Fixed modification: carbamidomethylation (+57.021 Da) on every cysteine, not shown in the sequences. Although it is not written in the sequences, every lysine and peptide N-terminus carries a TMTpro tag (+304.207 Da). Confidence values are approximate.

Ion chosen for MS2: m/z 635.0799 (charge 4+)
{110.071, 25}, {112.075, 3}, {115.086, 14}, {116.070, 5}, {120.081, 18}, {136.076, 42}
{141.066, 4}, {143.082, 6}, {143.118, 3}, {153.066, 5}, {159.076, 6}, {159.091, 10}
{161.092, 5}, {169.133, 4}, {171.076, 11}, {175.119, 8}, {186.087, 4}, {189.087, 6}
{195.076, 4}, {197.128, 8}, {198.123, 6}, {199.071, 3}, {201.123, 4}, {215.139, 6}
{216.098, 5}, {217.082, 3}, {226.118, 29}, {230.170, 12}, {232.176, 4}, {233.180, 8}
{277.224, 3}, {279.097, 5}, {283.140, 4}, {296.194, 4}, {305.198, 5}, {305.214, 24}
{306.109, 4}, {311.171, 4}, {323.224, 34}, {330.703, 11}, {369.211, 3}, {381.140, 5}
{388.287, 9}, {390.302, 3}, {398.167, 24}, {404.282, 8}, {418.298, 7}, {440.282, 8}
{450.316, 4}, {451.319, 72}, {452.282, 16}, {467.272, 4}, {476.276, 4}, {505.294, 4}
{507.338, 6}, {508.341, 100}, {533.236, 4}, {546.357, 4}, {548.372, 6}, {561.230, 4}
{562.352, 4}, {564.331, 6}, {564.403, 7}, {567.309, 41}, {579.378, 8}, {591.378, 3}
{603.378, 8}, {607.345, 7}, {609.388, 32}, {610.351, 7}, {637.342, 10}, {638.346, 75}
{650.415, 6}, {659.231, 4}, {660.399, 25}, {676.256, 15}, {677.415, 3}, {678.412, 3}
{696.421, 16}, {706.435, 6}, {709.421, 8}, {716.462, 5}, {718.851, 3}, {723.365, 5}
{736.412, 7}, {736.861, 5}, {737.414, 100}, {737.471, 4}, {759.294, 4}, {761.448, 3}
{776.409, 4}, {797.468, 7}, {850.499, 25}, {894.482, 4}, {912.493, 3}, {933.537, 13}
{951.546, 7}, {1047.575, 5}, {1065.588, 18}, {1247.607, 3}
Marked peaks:
| m/z | ion |
|---|---|
| 508.341 | y2 |
| 737.414 | b4 |
| 638.346 | b3 |
| 451.319 | y1 |
| 136.076 | imm. Y |
| 567.309 | b2 |
| 609.388 | y3 |
| 226.118 | int. PQ |
| 850.499 | b5 |
| 305.214 | intact tag |
| 398.167 | int. PQGD |
| 1065.588 | b7 |
| 120.081 | imm. F |
| 452.282 | b1 |
| 696.421 | y4 |
| 676.256 | int. PQGDYD |
| 933.537 | b6-H2O |
| 171.076 | int. TS-H2O |
| 197.128 | int. LT-H2O |
| 709.421 | a4 |
| 797.468 | y5 |
| 610.351 | a3 |
| 951.546 | b6 |
| 159.076 | int. TG |
| 189.087 | int. TS |
| 198.123 | int. PQ-CO |
| 215.139 | int. LT |
| 161.092 | int. TS-CO |
| 216.098 | int. TN |
| 1047.575 | b7-H2O |
| 279.097 | int. DY |
| 305.198 | y3 2+ |
| 736.861 | y11 2+ |
| 561.230 | int. PQGDY |
| 894.482 | y6-H2O |
| 283.140 | int. PQG |
| 296.194 | y3-H2O 2+ |
| 141.066 | int. TG-H2O |
| 186.087 | int. QG |
| 912.493 | y6 |
| 591.378 | y3-H2O |
| 217.082 | int. DT |
| 199.071 | int. DT-H2O |
| 1247.607 | y9 |
| 678.412 | y4-H2O |
Proposed peptide: FN(+0.98)AVLTNPQGDYDTSTGK
Estimated probability: 0.99
Elemental formula: C99[13C]14H175N23[15N]4O38
Monoisotopic mass: 2536.2942 Da
Mass error: -1.5 ppm
Cleavages seen: 14 of 17
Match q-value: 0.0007

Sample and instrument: The sample comes from Homo sapiens. The sample was digested using trypsin. The instrument was Orbitrap Exploris 480, and the fragmentation method was HCD.